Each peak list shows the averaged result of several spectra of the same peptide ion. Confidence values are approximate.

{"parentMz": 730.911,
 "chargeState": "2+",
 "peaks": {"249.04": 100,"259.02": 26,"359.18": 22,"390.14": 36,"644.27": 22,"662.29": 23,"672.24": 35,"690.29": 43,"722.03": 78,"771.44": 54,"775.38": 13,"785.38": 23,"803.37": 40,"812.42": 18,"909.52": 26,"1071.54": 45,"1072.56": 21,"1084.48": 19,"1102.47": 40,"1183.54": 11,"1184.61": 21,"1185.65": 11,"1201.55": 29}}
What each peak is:
  249.04 a2
  259.02 b2-H2O
  359.18 y3
  390.14 b3
  662.29 a5
  672.24 b5-H2O
  690.29 b5
  722.03 precursor-H2O^2
  771.44 y7
  775.38 a6
  785.38 b6-H2O
  803.37 b6
  1071.54 y9
  1072.56 y9 13C
  1084.48 b9-H2O
  1102.47 b9
  1183.54 b10-H2O
  1184.61 y10
  1185.65 y10 13C
  1201.55 b10
Sequences that fit: {"EFLYHILGEVIK": "99%"}
Modified residues: none
Molecular formula: C71H109N15O18
Calculated mass: 1459.8075 Da
Order not fixed by the main ion series: E1-F2, Y4-H5, L7-E9, I11-K12

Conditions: Sampled organism(s): Zea mays. Precursor fragmentation: HCD. Fragment tolerance: 0.5 m/z.